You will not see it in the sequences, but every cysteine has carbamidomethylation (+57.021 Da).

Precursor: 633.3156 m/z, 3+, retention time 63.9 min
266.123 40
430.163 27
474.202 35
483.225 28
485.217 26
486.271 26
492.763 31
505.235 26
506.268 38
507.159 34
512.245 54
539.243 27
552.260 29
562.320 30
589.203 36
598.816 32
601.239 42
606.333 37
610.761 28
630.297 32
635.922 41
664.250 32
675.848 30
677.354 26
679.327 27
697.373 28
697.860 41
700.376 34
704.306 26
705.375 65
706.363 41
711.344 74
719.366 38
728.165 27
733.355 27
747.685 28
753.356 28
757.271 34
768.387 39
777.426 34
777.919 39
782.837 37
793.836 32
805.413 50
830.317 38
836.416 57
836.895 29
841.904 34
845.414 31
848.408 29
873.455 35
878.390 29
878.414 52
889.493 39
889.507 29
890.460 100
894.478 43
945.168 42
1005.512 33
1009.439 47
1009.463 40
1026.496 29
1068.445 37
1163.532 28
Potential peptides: {"MKDFQDLMLASGELTAK": "60%"}
Precursor neutral mass: 1896.925 Da
What each peak is: 705.375 is y7; 889.493 is y9; 878.414 is b7; 1009.439 is b8; 505.235 is b8++

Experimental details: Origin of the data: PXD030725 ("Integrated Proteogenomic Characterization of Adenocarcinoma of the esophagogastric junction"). Derived from Homo sapiens. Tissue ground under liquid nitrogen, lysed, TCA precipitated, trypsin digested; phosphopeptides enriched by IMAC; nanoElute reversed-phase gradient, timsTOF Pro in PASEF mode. The proteins underwent trypsin digestion.